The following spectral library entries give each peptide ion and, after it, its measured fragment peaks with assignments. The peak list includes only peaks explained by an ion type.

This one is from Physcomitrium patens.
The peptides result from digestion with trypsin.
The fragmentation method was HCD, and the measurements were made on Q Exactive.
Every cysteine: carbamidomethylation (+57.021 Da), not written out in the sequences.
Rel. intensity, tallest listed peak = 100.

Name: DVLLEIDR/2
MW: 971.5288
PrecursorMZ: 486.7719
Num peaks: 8
102.055 19 Imm-E
175.118 35 y1+
187.108 100 a2+
215.102 53 b2+
328.184 20 b3+
532.265 35 y4+
645.355 50 y5+
758.445 37 y6+
P(correct): 0.99